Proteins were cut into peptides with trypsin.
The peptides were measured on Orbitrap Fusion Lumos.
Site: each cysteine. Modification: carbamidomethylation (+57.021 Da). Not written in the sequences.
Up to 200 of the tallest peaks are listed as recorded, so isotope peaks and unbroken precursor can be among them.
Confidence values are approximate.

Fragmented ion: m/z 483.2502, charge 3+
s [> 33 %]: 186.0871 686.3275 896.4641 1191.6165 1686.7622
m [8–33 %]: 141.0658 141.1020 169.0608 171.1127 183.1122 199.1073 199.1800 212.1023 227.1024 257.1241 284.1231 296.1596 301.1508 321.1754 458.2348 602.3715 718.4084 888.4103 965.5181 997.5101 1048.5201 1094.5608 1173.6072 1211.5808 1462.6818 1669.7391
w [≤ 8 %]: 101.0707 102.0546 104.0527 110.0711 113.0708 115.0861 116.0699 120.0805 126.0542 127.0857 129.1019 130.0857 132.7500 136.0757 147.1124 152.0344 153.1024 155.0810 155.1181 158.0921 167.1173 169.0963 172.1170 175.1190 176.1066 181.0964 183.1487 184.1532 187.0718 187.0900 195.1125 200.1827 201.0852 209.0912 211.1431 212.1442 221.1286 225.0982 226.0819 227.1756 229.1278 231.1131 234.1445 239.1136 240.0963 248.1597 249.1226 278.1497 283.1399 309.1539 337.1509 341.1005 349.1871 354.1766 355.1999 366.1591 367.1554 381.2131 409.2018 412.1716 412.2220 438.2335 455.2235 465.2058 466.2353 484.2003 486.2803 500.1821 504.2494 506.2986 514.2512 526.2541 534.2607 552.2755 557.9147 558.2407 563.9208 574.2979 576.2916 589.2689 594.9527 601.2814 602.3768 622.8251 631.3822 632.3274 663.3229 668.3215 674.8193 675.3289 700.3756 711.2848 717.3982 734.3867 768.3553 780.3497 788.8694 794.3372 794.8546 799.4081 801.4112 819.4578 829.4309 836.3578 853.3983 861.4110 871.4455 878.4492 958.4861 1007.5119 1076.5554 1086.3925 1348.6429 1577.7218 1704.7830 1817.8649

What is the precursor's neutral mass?
The value is 1446.729 Da, the product of (m/z − 1.00728) and 3.

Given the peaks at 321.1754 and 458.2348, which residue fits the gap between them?
The observed gap, 137.0594, agrees with the residue mass of histidine (H), 137.0589.

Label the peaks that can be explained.
147.1124 = y1 +K; 234.1445 = y2 +S; 321.1754 = y3 +S; 458.2348 = y4 +H; 589.2689 = y5 +M; 686.3275 = y6 +P; 799.4081 = y7 +L; 896.4641 = y8 +P; 997.5101 = y9 +T; 1094.5608 = y10 +P; 1191.6165 = y11 +P; 186.0871 = b2 +AN; 257.1241 = b3 +A; 354.1766 = b4 +P; 552.2755 = b6 +PT; 129.1019 = y1-H2O; 130.0857 = y1-NH3; 668.3215 = y6-H2O; 878.4492 = y8-H2O; 1076.5554 = y10-H2O; 1173.6072 = y11-H2O; 622.8251 = y12-H2O++; 169.0608 = b2-NH3; 239.1136 = b3-H2O; 240.0963 = b3-NH3; 337.1509 = b4-NH3; 534.2607 = b6-H2O; 158.0921 = a2; 229.1278 = a3; 141.1020 = AP-CO internal; 167.1173 = PP-CO internal; 169.0963 = AP internal; 171.1127 = PT-CO internal; 181.0964 = PT-H2O internal; 183.1487 = PL-CO internal; 195.1125 = PP internal; 199.1073 = PT internal; 211.1431 = PL internal; 225.0982 = HS internal; 278.1497 = PPT-H2O internal; 283.1399 = NAP internal; 296.1596 = PPT internal; 366.1591 = PMH internal; 506.2986 = PPTPL internal; 576.2916 = PLPMH internal; 663.3229 = PLPMHS internal; 104.0527 = imm. M; 110.0711 = imm. H; 172.1170 = PT-CO internal 13C; 184.1532 = PL-CO internal 13C; 187.0900 = b2 13C; 212.1442 = PL internal 13C

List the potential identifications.
ANAPPTPLPMHSSK 99%

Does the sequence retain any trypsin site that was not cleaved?
No.

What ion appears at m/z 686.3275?
The peak at m/z 686.3275 comes from y6, that is, the last 6 residues (PMHSSK), charge 1+.

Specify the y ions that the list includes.
y1, y2, y3, y4, y5, y6, y7, y8, y9, y10 and y11.